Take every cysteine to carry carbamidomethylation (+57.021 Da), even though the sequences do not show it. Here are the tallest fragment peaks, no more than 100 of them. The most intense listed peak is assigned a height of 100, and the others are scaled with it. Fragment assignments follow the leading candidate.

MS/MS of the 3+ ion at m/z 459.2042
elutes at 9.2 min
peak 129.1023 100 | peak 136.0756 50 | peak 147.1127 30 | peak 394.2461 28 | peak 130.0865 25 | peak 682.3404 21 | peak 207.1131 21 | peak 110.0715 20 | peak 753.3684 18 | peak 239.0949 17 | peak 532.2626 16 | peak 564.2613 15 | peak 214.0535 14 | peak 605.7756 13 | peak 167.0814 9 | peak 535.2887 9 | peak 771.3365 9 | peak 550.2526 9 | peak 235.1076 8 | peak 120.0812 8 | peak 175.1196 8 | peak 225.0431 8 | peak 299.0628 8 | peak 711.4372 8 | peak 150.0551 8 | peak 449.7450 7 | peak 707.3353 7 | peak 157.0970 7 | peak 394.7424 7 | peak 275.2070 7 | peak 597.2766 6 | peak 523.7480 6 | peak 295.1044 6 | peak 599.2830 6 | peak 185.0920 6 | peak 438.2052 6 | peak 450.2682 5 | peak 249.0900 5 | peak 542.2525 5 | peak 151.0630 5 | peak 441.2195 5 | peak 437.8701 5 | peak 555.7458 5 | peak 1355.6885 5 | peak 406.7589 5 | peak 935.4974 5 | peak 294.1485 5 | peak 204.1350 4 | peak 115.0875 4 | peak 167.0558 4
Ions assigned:
147.1127  y1
294.1485  y2
441.2195  y3
599.2830  y5
771.3365  y7
564.2613  y10 2+
249.0900  b2
129.1023  y1-H2O
130.0865  y1-NH3
535.2887  y5-CH4SO
707.3353  y7-CH4SO
532.2626  y10-CH4SO 2+
555.7458  y10-NH3 2+
185.0920  b2-CH4SO
437.8701  parent-CH4SO 3+
120.0812  immonium F
438.2052  parent-CH4SO 3+ M+1
Ranked matches:
1. TM[+15.9949]NNKGDGTFM[+15.9949]K [very strong]
Modifications: oxidation on M2 and oxidation on M11; Precursor mass error: -0.0 ppm; Explained intensity: 42%; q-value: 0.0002; Species: Nasonia vitripennis; Observed mass: 1374.591 Da; Stretches of unproven order: T1-M2, N3-K5, G6-D7, G8-T9

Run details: This sample is of Nasonia vitripennis origin. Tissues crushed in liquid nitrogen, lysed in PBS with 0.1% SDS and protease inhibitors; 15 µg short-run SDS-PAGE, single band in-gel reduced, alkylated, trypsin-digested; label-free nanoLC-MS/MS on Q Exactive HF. The proteins underwent trypsin digestion. The instrument in this experiment was Q Exactive HF.